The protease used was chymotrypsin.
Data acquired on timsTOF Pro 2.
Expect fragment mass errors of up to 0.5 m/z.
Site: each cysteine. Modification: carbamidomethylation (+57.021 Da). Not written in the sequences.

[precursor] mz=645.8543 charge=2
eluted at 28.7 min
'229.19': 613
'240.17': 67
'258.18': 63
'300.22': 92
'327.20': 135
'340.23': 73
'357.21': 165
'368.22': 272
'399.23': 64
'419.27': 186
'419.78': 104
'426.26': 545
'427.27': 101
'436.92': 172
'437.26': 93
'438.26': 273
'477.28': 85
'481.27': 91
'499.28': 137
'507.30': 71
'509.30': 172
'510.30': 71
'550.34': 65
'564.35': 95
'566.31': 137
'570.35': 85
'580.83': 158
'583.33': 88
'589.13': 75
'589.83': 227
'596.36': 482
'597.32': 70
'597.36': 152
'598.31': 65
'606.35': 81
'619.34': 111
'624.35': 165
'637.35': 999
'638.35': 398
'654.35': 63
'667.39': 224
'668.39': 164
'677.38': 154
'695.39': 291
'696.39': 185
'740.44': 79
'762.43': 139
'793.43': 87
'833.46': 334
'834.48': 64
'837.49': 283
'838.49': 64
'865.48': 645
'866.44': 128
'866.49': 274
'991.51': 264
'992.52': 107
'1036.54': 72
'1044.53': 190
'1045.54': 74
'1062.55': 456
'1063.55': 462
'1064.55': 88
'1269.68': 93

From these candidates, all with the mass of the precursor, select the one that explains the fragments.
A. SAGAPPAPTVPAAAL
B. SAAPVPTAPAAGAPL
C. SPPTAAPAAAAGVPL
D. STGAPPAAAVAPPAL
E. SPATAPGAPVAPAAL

The answer is B.

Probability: 99%
Fragment matches:
y2 229.19
y3 300.22
b4 327.20
y4-NH3 340.23
y4 357.21
b5 426.26
b5 iso1 427.27
y6-H2O 481.27
y6 499.28
y7 596.36
y7 iso1 597.32
b7-H2O 606.35
b7 624.35
prec-H2O^2 637.35
y8 667.39
b8-H2O 677.38
b8 695.39
y10 865.48
y10 iso1 866.44
b12 991.51
b12 iso1 992.52
b13-H2O 1044.53
b13-H2O iso1 1045.54
b13 1062.55